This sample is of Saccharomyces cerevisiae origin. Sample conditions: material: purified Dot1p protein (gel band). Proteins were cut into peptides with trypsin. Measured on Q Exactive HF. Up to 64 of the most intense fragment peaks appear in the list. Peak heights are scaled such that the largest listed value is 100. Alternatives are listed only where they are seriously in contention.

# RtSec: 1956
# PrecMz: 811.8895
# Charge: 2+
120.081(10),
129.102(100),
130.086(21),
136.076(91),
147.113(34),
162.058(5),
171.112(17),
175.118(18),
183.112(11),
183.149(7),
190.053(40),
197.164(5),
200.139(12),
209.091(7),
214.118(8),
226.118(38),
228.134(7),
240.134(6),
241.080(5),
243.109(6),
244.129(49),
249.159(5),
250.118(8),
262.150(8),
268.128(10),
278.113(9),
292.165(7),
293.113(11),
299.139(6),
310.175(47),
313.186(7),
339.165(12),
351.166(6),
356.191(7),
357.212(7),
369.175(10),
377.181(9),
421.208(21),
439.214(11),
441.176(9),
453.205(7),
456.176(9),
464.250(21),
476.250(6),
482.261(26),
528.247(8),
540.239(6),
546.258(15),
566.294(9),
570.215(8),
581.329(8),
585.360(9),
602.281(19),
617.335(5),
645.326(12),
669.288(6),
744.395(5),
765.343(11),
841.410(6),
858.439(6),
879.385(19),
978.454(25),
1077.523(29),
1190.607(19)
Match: (ac)-M(ox)DKLVVNYYEYK
Confidence in the match: confident, 99%
Close rivals: nothing close
Formula: C75H111N15O23S
Matched intensity: 75%
Backbone bonds with an ion: 10 of 11
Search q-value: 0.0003
From protein: ARS-binding factor 1 (ABF1, P14164)
Position in protein: 1-12
Species: Saccharomyces cerevisiae
Interpreted peaks: y1-H2O at 129.10; y1-NH3 at 130.09; imm. Y at 136.08; y1 at 147.11; a1 at 162.06; b1 at 190.05; int(VN) at 214.12; b2-CH4SO at 241.08; int(DK) at 244.13; int(NY-CO) at 250.12; int(NY) at 278.11; y2-H2O at 292.17; int(YE) at 293.11; y2 at 310.18; int(VVN) at 313.19; int(DKL) at 357.21; b3-CH4SO at 369.18; int(VNY) at 377.18; y3-H2O at 421.21; y3 at 439.21; int(NYY) at 441.18; int(YYE) at 456.18; int(VVNY) at 476.25; b4-CH4SO at 482.26; b4-H2O at 528.25; b4 at 546.26; int(NYYE) at 570.22; b5-CH4SO at 581.33; y4 at 602.28; a5 at 617.34; b5 at 645.33; b6 at 744.40; y5 at 765.34; b7-NH3 at 841.41; b7 at 858.44; y6 at 879.39; y7 at 978.45; y8 at 1077.52; y9 at 1190.61